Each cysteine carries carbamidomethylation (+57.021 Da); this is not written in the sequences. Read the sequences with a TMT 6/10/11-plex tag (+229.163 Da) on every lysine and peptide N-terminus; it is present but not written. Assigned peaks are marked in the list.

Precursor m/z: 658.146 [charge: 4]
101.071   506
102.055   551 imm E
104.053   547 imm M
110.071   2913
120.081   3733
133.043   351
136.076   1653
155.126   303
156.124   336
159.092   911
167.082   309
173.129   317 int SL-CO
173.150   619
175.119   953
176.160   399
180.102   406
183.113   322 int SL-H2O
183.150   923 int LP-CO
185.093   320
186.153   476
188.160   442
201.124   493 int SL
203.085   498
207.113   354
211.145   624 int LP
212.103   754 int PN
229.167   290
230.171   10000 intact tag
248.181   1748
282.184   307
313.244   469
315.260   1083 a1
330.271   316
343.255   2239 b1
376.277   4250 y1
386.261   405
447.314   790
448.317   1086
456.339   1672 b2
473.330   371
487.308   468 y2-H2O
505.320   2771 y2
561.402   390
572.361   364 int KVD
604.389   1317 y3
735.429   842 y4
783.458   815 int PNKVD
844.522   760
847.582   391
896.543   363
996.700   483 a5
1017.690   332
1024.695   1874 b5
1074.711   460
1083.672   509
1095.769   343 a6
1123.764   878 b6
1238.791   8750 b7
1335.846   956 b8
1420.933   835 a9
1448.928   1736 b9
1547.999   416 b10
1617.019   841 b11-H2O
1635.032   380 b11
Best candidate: ILPNKVDPLVSLM[Oxidation]MVEK (confidence 95%)
Modifications: oxidation on M13
Calculated mass: 2628.5567 Da
Bond coverage: 13 of 16
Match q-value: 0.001
Protein match: 26S proteasome regulatory subunit 8 (PSMC5, P62195)
Residues: 126-142
Organism: Homo sapiens
Measured neutral mass: 2628.555 Da
Order taken from the database: P3-K5, L12-M13

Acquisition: Species of origin: Homo sapiens. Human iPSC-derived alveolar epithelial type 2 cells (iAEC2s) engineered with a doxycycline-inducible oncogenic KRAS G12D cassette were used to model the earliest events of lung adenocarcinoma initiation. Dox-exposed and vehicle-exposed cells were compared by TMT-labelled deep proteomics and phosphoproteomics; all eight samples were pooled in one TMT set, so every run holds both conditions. Conditions of this sample: strain: iPSC line with NKX2-1 GFP and SFTPC tdTomato reporters; material: iPSC-derived alveolar epithelial type 2 cells; genotype: doxycycline-inducible KRAS G12D in AAVS1; extract: whole proteome; tmt mix: doxycycline vs vehicle. Cleaved with trypsin. The measurements were made on Q Exactive HF-X. Fragments with a clear isotope pattern were recalculated as singly charged ions.